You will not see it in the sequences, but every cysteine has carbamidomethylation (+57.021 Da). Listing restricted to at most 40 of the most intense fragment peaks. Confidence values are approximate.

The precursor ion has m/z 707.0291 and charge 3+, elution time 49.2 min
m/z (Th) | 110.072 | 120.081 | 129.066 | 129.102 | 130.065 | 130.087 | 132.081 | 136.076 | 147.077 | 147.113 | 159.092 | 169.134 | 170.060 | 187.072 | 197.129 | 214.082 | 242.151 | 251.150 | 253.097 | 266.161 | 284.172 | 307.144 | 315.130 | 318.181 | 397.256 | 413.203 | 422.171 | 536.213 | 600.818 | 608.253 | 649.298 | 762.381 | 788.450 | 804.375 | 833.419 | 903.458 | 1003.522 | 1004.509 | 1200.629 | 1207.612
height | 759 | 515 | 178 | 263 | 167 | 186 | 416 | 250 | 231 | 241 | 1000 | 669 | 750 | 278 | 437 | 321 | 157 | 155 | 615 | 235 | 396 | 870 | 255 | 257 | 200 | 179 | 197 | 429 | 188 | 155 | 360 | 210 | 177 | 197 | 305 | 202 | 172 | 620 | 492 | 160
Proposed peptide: SSGEQLFGLPVTDYEVLHK [90%]
Chemical formula: C96H147N23O31
Theoretical neutral mass: 2118.0633 Da
Intensity explained: 42%
Bonds covered: 6 of 18
Stretches of unproven order: S1-L9, P10-V11, D13-V16
Labelled peaks: 147.11 (y1+) | 284.17 (y2+) | 397.26 (y3+) | 903.46 (y7+) | 1004.51 (y8+) | 1200.63 (y10+) | 600.82 (y10++) | 129.10 (y1-H2O+) | 130.09 (y1-NH3+) | 266.16 (y2-H2O+) | 214.08 (b3-H2O+) | 147.08 (a2+) | 315.13 (int(GEQ)) | 318.18 (int(LFG)) | 413.20 (int(PVTD)) | 110.07 (imm. H) | 120.08 (imm. F) | 136.08 (imm. Y)

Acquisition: Sample source (organism): Homo sapiens. Recorded for this sample: material: ejaculated spermatozoa. Acquired with HCD fragmentation.